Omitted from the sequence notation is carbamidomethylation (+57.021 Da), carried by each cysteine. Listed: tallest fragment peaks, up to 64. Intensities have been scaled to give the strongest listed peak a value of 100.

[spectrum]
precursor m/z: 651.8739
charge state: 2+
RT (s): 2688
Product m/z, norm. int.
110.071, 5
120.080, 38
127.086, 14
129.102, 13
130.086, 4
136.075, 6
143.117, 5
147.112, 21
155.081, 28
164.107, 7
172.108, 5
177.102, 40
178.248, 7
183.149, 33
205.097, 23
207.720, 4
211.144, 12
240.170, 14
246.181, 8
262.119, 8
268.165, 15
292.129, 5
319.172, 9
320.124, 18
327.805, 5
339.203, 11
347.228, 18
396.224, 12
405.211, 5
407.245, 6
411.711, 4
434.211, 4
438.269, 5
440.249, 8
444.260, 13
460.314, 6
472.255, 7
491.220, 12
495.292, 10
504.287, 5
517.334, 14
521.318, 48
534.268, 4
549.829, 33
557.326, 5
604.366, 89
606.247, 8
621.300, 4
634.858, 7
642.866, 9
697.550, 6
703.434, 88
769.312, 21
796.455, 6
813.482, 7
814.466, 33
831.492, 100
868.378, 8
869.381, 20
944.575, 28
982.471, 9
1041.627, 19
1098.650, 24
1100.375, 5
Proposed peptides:
* GFGPIQVSGLTVK, confident, 99%
Modified residues: none; Theoretical neutral mass: 1301.7343 Da; Precursor mass error: -0.8 ppm; Intensity explained: 77%; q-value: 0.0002; Termini: one end was not made by the enzyme; Order not fixed by the main ion series: G1-F2
Assignments: imm F (120.080), internal GP-CO (127.086), y1-H2O (129.102), y1-NH3 (130.086), y1 (147.112), internal GP (155.081), a2 (177.102), internal PI-CO (183.149), b2 (205.097), internal PI (211.144), y2 (246.181), b3 (262.119), internal GPI (268.165), internal PIQ (339.203), y3 (347.228), internal GPIQ (396.224), y8-H2O^2 (407.245), internal PIQV (438.269), a5 (444.260), y4 (460.314), b5 (472.255), y5 (517.334), y10^2 (521.318), y11^2 (549.829), y6 (604.366), precursor-H2O^2 (642.866), y7 (703.434), y8-H2O (813.482), y8-NH3 (814.466), y8 (831.492), y9 (944.575), y10 (1041.627), y11 (1098.650)

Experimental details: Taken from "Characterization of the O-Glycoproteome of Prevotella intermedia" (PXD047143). Species of origin: Prevotella intermedia ATCC 25611 = DSM 20706. Conditions of this sample: strain: ATCC 25611. Enzyme used for proteolysis: trypsin. Tandem mass spectra were obtained on Orbitrap Fusion Lumos.